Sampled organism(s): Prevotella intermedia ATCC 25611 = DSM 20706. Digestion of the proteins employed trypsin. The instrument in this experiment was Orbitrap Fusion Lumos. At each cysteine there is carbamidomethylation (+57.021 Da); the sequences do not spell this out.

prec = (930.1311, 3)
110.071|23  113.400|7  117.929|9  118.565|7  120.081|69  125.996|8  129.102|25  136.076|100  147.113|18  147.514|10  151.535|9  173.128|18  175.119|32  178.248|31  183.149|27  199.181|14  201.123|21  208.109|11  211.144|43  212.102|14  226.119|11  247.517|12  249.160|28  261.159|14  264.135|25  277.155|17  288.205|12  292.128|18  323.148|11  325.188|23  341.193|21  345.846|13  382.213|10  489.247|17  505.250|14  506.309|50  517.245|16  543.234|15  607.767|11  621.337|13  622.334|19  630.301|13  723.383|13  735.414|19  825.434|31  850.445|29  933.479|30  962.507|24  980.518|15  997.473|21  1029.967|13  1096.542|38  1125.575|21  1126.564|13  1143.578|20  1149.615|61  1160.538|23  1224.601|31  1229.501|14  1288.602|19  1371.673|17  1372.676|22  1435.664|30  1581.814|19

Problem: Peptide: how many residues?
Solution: The peptide is 24 residues long.

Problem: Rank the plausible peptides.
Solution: {"GQHVTVISGTYPLFQYM[Oxidation]QTDAFIR": 0.99}

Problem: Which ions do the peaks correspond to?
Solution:
175.119: y1 +R
288.205: y2 +I
506.309: y4 +AF
621.337: y5 +D
850.445: y7 +QT
997.473: y8 +M[Oxidation]
1160.538: y9 +Y
1288.602: y10 +Q
1435.664: y11 +F
323.148: b3 +GQH
622.334: b6 +VTV
735.414: b7 +I
980.518: b10 +SGT
1143.578: b11 +Y
933.479: y8-CH4SO
1096.542: y9-CH4SO
1371.673: y11-CH4SO
1581.814: y13-CH4SO
1224.601: y21-H2O++
505.250: b5-H2O
962.507: b10-H2O
1125.575: b11-H2O
1126.564: b11-NH3
173.128: int(VT-CO)
183.149: int(PL-CO)
201.123: int(VT)
211.144: int(PL)
261.159: int(LF)
264.135: int(QY-CO)
292.128: int(QY)
110.071: Imm-H
120.081: Imm-F
136.076: Imm-Y
1372.676: y11-CH4SO isotope

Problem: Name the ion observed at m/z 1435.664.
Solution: mz=1435.664; ion=y11; description=the last 11 residues (FQYMQTDAFIR), charge 1+

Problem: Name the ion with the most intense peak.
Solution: m/z 136.076 is due to Imm-Y, that is, the immonium ion of tyrosine.